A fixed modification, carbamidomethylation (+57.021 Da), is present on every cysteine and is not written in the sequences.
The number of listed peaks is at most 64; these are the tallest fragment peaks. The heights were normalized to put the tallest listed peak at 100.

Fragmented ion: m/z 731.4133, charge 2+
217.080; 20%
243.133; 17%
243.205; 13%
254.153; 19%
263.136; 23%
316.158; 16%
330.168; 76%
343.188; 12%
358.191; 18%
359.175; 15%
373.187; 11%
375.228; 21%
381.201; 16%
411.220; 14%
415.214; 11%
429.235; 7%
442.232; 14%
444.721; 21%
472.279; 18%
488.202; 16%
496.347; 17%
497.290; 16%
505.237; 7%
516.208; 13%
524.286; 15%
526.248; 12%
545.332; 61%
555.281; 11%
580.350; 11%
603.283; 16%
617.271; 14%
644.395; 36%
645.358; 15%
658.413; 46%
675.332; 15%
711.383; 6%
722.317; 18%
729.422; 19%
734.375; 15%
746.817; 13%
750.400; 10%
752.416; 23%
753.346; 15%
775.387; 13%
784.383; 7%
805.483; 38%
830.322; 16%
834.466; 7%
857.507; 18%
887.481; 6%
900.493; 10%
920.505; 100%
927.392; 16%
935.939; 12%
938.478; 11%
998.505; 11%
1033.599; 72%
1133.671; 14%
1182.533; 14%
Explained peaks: 375.228 is y3 | 545.332 is y5 | 658.413 is y6 | 805.483 is y7 | 920.505 is y8 | 1033.599 is y9 | 217.080 is b2 | 330.168 is b3 | 429.235 is b4 | 358.191 is y3-NH3 | 411.220 is b4-H2O | 243.133 is EL internal
Match: SELVLDFLGLVEK, probability 0.99
Modified residues: none | Chemical formula: C68H112N14O21 | Calculated mass: 1460.8126 Da | Precursor error: -0.4 ppm | Share of listed intensity explained: 42% | Bonds covered: 8 of 12 | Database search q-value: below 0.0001 | Precursor neutral mass: 1460.812 Da | Residues whose order the peaks leave open: S1-E2, G9-L10, V11-K13

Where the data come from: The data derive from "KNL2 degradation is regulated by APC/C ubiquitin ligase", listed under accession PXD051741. Sample: Arabidopsis thaliana. Experimental condition: extract: IgG bead affinity purification, in-gel tryptic digest. Digestion was done with trypsin. Acquisition instrument: maXis.